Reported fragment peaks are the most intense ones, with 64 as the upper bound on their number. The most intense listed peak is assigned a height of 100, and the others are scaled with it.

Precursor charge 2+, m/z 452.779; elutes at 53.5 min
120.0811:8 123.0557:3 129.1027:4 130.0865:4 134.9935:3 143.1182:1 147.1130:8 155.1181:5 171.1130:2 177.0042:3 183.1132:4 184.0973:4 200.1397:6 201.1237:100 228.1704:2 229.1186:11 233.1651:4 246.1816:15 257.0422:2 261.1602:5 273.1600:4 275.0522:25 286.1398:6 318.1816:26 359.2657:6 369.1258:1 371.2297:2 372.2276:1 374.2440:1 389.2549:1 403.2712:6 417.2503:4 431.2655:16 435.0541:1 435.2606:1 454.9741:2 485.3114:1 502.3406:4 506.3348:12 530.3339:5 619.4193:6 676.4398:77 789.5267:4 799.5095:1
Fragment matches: 147.1130: y1 +K; 246.1816: y2 +V; 359.2657: y3 +I; 506.3348: y4 +F; 619.4193: y5 +L; 676.4398: y6 +G; 789.5267: y7 +L; 229.1186: b2 +N(+0.98)L; 286.1398: b3 +G; 129.1027: y1-H2O; 130.0865: y1-NH3; 228.1704: y2-H2O; 201.1237: a2; 143.1182: int(LG-CO); 171.1130: int(LG); 233.1651: int(LF-CO); 261.1602: int(LF); 318.1816: int(GLF); 374.2440: int(LFI); 431.2655: int(LGLF); 120.0811: imm F
Interpretation: N(+0.98)LGLFIVK, 99%
Formula: C44H73N9O11
Share of listed intensity explained: 78%
Protein match: CCA tRNA nucleotidyltransferase 1, mitochondrial (TRNT1, Q96Q11)
Protein positions: 321-328
Organism: Homo sapiens
Observed mass: 903.543 Da
Order not shown by the fragments: none

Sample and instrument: The sample derives from Homo sapiens. Proteolysis: trypsin. Tandem mass spectra were obtained by HCD.